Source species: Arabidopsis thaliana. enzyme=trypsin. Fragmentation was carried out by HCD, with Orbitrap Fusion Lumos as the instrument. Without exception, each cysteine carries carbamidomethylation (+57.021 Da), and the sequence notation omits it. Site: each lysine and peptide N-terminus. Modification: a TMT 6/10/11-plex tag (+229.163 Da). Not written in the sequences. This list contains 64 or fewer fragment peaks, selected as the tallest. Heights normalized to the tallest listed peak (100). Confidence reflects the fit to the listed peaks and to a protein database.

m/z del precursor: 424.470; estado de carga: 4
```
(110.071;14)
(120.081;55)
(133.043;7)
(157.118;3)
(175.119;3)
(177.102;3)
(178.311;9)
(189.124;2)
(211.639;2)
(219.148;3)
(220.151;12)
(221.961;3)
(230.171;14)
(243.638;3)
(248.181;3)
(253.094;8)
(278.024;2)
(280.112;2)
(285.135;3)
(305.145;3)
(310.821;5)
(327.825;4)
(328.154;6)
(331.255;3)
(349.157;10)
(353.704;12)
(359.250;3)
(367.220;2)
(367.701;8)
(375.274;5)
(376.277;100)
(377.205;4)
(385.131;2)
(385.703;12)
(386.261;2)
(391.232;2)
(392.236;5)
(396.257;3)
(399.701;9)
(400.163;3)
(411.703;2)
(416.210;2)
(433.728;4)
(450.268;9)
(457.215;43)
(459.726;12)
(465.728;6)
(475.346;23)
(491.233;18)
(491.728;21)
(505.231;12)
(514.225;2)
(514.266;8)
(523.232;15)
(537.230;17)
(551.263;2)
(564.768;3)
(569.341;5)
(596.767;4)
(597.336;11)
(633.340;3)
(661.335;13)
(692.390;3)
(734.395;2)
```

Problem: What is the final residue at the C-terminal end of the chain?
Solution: K, that is, lysine.

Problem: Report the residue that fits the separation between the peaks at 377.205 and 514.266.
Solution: The residue matching the gap of 137.061 is histidine (H), residue mass 137.059.

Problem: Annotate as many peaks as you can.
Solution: Imm-H = 110.071, Imm-F = 120.081, Imm-C(cam) = 133.043, intact tag = 230.171, internal HD = 253.094, internal HF = 285.135, b5 3+ = 305.145, y1-NH3 = 359.250, y1 = 376.277, b1 = 377.205, b4 2+ = 399.701, internal FHD = 400.163, b2-CH4SO = 450.268, b5 2+ = 457.215, y2 = 475.346, b2 = 514.266, b6 2+ = 537.230, b3-CH4SO = 597.336, a3 = 633.340, b3 = 661.335, b4-CH4SO = 734.395

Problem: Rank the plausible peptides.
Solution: M[Oxidation]HFHDCFVK
Assignment confidence: almost certain
Also possible: n/a

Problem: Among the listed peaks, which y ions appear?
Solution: y1 and y2.